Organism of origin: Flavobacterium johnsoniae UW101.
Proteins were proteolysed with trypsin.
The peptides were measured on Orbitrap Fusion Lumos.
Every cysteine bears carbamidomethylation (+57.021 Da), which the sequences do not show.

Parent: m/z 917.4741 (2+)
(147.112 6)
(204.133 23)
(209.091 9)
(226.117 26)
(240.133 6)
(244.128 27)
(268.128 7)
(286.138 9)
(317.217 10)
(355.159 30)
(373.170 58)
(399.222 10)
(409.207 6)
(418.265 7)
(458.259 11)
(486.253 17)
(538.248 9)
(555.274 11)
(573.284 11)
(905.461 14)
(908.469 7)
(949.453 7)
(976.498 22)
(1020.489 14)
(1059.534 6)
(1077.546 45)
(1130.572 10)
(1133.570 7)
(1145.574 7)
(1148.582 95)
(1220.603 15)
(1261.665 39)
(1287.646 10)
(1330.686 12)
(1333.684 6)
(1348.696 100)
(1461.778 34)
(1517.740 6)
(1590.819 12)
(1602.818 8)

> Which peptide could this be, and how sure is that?
DKEISIATASRDETIGK
Assignment confidence: 99%

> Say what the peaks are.
147.112 y(1); 204.133 y(2); 226.117 b(2)-H2O; 244.128 b(2); 317.217 y(3); 355.159 b(3)-H2O; 373.170 b(3); 418.265 y(4); 458.259 a(4); 486.253 b(4); 555.274 b(5)-H2O; 573.284 b(5); 905.461 y(8); 908.469 precursor-H2O 2+; 976.498 y(9); 1059.534 y(10)-H2O; 1077.546 y(10); 1130.572 y(11)-H2O; 1148.582 y(11); 1261.665 y(12); 1287.646 b(12); 1330.686 y(13)-H2O; 1348.696 y(13); 1461.778 y(14); 1517.740 b(14); 1590.819 y(15)

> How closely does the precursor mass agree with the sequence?
The calculated value is m/z 917.4813, and the resulting error is -7.8 ppm.